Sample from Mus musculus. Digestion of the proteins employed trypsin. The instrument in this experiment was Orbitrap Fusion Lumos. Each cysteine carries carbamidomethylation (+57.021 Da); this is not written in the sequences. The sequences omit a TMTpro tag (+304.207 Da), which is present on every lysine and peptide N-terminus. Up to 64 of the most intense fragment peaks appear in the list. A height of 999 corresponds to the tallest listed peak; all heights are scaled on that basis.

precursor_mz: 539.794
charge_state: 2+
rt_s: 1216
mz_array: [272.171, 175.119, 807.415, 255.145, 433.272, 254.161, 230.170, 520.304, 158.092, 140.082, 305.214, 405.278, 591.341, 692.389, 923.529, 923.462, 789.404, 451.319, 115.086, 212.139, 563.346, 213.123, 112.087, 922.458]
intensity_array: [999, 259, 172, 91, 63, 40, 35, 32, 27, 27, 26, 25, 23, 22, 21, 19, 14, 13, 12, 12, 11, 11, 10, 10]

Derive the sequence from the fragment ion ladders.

Neutral precursor mass: 1077.573 Da, from m/z 539.794 at charge 2+.

b series read N-terminus first; origin at a proton (1.007):
b1 433.272: +432.265 = Q with the terminal +304.21
b2 520.304: +87.032 = S
b3 591.341: +71.037 = A
b4 692.389: +101.048 = T
b5 807.415: +115.026 = D
MH+ minus water minus the last b ion: 253.16 = possibly P + R

Reading, N- to C-terminus: QSATD<253.16> (unresolved stretches are given as masses).

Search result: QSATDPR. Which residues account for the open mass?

- PR: calculated 253.154, observed 253.16
Peptide mass: 1077.574 Da (calculated).

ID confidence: 98%
Explained peaks: y1 (175.119); y2 (272.171); b1 (433.272); b2 (520.304); b3 (591.341); b4 (692.389); b5 (807.415); y1-NH3 (158.092); y2-H2O (254.161); y2-NH3 (255.145); b5-H2O (789.404); a1 (405.278); a3 (563.346); imm R-NH3 (112.087); cleaved tag (305.214)